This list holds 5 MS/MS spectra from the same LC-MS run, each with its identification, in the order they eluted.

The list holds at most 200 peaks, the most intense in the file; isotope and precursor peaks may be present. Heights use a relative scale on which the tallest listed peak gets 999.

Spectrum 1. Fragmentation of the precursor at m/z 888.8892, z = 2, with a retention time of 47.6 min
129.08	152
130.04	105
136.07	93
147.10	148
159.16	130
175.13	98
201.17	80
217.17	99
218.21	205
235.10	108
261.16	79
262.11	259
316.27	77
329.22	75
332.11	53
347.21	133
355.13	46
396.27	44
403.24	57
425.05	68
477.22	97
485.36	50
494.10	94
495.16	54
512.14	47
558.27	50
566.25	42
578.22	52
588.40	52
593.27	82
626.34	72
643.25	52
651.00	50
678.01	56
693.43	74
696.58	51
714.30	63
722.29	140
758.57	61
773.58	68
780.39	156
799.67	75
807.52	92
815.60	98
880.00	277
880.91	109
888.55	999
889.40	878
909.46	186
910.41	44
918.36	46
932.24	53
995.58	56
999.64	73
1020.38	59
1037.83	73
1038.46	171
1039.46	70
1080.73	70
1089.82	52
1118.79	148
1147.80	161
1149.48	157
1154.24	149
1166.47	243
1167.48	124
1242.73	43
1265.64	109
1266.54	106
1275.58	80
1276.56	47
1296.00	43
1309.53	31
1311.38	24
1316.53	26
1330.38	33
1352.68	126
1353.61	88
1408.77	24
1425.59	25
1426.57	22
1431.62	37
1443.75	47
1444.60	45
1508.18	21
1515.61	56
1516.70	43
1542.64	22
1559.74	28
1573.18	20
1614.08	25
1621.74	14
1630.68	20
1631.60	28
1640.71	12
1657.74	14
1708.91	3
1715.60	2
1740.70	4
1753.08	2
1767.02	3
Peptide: FNYSVQEESDTCLGGK
Assignment confidence: probable
Labelled peaks: y1-H2O 129.08 | imm Y 136.07 | y1 147.10 | y3 261.16 | b2 262.11 | y5 477.22 | b4 512.14 | y6 578.22 | b5-H2O 593.27 | y7 693.43 | b6-NH3 722.29 | y14++ 758.57 | y8 780.39 | y15++ 815.60 | precursor-H2O++ 880.00 | y9 909.46 | y9 isotope 910.41 | y10 1038.46 | y10 isotope 1039.46 | y11 1166.47 | y11 isotope 1167.48 | y12 1265.64 | y12 isotope 1266.54 | y13 1352.68 | y13 isotope 1353.61 | y14 1515.61 | b15 1630.68

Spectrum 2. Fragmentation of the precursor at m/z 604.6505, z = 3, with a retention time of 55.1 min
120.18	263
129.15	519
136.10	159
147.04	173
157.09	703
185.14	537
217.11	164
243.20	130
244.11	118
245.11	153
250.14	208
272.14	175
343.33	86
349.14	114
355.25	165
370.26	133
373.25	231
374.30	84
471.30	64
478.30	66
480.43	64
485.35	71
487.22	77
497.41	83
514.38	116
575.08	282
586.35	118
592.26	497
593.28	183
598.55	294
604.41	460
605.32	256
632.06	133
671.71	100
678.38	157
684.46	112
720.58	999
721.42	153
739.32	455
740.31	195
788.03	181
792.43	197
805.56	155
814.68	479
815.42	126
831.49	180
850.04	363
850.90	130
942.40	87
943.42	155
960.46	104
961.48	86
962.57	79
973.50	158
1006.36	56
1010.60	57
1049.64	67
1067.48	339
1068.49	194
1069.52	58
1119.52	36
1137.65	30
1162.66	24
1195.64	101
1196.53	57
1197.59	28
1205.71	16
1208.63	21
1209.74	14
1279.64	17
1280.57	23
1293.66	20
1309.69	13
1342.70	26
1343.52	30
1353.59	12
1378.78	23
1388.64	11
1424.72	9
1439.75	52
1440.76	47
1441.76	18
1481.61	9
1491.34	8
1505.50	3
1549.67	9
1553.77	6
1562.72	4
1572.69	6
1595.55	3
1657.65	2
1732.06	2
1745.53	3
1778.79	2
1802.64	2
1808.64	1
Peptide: LASTPFKGGTLFGGEVCK
Assignment confidence: probable
Labelled peaks: imm F 120.18 | y1-H2O 129.15 | y1 147.04 | a2 157.09 | b2 185.14 | y2 250.14 | b3 272.14 | y3 349.14 | b4-H2O 355.25 | y7++ 370.26 | b4 or b7++ 373.25 | y4 478.30 | y15+++ 514.38 | y6 592.26 | y6 isotope 593.28 | y13++ 671.71 | y14++ 720.58 | y7 739.32 | y7 isotope 740.31 | y16-H2O++ 805.56 | y16++ 814.68 | y17++ 850.04 | b10-H2O 942.40 | b10 960.46 | y10 1010.60 | y11 1067.48 | y11 isotope 1068.49 | y12 1195.64 | y12 isotope 1196.53 | y13 1342.70 | y14 1439.75 | y14 isotope 1440.76 | b16 1562.72

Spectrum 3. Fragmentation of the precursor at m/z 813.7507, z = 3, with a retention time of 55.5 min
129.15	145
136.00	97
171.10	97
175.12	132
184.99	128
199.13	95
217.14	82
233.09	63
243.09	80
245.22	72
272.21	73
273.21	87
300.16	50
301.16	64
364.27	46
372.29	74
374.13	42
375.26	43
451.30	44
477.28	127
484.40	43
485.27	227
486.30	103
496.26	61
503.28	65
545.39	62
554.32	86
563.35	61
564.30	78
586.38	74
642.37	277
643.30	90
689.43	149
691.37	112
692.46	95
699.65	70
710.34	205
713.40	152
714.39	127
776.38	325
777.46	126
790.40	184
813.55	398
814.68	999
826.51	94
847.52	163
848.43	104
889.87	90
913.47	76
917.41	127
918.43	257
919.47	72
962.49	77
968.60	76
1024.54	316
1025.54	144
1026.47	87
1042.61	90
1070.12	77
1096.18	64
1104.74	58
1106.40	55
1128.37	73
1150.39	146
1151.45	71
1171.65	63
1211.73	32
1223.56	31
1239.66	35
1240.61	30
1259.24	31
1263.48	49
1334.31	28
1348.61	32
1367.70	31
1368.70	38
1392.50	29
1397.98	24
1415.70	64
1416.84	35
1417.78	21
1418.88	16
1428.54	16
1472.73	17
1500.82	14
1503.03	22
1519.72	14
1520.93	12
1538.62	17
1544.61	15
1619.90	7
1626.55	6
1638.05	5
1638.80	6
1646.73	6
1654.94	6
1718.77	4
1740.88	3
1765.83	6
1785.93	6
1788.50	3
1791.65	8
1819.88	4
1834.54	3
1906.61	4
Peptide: RQQQLAGNGAPFEESLAPLQER
Assignment confidence: confident
Labelled peaks: a1 129.15 | y1 175.12 | y4++ 273.21 | b9++ 477.28 | y4 545.39 | y10++ 586.38 | y5 642.37 | y5 isotope 643.30 | y6 713.40 | y7 826.51 | y8 913.47 | b10 1024.54 | b10 isotope 1025.54 | y9 1042.61 | y10 1171.65 | y12 1415.70 | y12 isotope 1416.84 | y17 1785.93

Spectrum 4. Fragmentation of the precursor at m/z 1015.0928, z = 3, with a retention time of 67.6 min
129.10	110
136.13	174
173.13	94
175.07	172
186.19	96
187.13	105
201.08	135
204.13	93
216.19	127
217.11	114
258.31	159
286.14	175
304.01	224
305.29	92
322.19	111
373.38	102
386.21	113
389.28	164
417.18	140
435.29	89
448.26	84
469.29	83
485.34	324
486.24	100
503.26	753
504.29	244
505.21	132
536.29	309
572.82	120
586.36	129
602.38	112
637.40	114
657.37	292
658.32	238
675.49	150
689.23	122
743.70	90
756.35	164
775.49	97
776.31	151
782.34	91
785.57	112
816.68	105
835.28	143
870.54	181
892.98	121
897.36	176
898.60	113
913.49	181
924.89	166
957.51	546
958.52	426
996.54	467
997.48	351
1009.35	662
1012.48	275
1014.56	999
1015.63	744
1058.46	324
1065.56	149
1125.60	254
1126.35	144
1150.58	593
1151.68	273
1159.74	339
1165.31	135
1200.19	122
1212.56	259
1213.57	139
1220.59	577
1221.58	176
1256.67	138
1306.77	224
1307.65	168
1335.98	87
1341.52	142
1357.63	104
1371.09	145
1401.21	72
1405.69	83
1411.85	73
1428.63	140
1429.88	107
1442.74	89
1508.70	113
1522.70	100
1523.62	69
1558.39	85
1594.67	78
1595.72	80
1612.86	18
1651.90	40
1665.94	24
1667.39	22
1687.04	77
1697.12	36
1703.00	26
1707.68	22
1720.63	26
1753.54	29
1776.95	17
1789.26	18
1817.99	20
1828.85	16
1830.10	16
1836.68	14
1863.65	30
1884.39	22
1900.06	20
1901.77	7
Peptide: QSSSYSDRDTTEEESESLDDMDFLTR
Assignment confidence: confident
Labelled peaks: imm Y 136.13 | y1 175.07 | b2 216.19 | b3-NH3 286.14 | y3 389.28 | y4 536.29 | b13++ 743.70 | y6 782.34 | y7 897.36 | y8 1012.48 | y9 1125.60 | y10 1212.56 | y10 isotope 1213.57 | y11 1341.52 | b12 1357.63 | y23++ 1371.09 | y12 1428.63 | b17-NH3 1901.77

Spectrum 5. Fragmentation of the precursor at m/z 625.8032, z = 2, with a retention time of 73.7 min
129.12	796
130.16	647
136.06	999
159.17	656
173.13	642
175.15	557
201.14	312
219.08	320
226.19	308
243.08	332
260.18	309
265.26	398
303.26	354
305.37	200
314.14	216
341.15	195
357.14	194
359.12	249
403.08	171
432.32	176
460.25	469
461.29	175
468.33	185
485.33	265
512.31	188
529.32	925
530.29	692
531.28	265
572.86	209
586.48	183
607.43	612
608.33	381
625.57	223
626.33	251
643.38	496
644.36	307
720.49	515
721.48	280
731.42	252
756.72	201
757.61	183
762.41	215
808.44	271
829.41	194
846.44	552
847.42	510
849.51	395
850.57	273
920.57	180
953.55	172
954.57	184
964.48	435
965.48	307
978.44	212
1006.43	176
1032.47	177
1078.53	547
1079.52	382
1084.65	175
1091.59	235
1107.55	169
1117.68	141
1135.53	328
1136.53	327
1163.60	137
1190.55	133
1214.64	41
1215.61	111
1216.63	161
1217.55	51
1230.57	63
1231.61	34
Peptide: DERWGFCPIK
Assignment confidence: probable
Labelled peaks: y1-H2O 129.12 | imm W 159.17 | y2 260.18 | y3 357.14 | y4 460.25 | y4 isotope 461.29 | y5 607.43 | y8 1006.43 | y9 1135.53

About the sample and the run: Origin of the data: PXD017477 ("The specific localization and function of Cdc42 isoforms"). Sample origin: Homo sapiens. The digest was prepared with trypsin. Acquisition: HCD on Orbitrap Fusion. MS2 resolution: low (0.5 m/z tolerance).